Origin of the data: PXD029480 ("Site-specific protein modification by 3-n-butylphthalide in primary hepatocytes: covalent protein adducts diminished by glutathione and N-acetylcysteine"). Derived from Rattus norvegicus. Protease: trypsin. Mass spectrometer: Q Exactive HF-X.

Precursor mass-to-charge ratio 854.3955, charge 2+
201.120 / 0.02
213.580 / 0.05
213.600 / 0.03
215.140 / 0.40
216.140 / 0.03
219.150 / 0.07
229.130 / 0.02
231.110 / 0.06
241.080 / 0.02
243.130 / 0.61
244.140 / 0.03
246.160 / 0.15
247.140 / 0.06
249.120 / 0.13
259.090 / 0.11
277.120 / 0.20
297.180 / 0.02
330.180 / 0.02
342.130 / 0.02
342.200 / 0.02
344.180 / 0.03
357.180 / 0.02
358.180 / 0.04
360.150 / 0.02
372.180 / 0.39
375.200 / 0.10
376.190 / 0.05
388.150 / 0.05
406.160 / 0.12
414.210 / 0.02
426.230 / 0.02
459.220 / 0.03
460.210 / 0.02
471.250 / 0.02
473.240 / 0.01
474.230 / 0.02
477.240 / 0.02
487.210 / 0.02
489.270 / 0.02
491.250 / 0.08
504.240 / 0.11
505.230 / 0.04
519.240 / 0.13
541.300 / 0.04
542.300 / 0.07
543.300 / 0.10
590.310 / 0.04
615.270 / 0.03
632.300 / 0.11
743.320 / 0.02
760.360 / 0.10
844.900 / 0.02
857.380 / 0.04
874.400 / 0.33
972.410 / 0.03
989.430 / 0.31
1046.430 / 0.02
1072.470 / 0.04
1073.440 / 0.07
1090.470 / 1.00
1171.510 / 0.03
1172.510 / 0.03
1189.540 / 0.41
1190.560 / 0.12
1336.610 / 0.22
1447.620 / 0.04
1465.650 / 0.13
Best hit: LEEFVTDNQQEEAR - secure
Molecular formula: C71H110N20O29 | Explained intensity: 81% | Bonds covered: 11 of 13 | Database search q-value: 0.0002 | Protein's organism: Rattus norvegicus | Precursor neutral mass: 1706.776 Da | Residues the ladder does not order: L1-E2, A13-R14
Annotation: a2 at 215.140, y2-NH3 at 229.130, internal EE-H2O at 241.080, b2 at 243.130, y2 at 246.160, internal EE at 259.090, internal EF at 277.120, a3 at 344.180, b3 at 372.180, y3 at 375.200, internal EEF-H2O at 388.150, internal EEF at 406.160, y4-NH3 at 487.210, a4 at 491.250, y4 at 504.240, internal EEFV at 505.230, b4 at 519.240, y5-NH3 at 615.270, y5 at 632.300, y6-NH3 at 743.320, y6 at 760.360, y7-NH3 at 857.380, y7 at 874.400, y8-NH3 at 972.410, y8 at 989.430, y9-H2O at 1072.470, y9-NH3 at 1073.440, y9 at 1090.470, y10-NH3 at 1172.510, y10 at 1189.540, y11 at 1336.610, y12-H2O at 1447.620, y12 at 1465.650